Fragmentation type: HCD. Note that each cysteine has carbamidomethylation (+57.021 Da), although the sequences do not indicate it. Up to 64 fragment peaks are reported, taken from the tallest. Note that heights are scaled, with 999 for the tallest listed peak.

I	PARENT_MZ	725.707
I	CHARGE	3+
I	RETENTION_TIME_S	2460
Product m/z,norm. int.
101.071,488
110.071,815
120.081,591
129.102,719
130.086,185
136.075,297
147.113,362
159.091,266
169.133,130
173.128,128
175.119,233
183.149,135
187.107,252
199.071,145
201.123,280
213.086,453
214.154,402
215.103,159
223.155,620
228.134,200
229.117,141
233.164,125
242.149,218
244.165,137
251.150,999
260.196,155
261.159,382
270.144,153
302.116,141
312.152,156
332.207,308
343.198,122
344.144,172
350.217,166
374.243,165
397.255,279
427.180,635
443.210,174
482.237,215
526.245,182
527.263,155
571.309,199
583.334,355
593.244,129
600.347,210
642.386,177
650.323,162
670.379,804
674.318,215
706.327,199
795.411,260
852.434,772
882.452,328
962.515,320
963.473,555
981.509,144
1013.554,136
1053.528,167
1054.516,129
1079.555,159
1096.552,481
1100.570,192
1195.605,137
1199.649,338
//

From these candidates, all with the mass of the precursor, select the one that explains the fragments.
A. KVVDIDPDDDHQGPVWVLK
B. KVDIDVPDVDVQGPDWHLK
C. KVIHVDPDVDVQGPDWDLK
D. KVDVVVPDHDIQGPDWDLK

B, namely KVDIDVPDVDVQGPDWHLK. Totals of matched b and y ions: 4 for A, 14 for B, 2 for C and 3 for D.

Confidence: very strong
Fragment assignments: 101.07 Imm-Q, 110.07 Imm-H, 129.10 y(1)-18, 130.09 y(1)-17, 147.11 y(1), 159.09 Imm-W, 260.20 y(2), 312.15 int DVP, 343.20 b(3), 344.14 int DID, 397.26 y(3), 427.18 int DVPD, 443.21 int VDID, 482.24 y(8)-17^2, 526.25 int PDVDV, 571.31 b(5), 583.33 y(4), 670.38 b(6), 795.41 y(6), 852.43 y(7), 882.45 b(8), 963.47 y(8)-17, 981.51 b(9), 1079.56 y(9), 1096.55 b(10), 1195.61 b(11)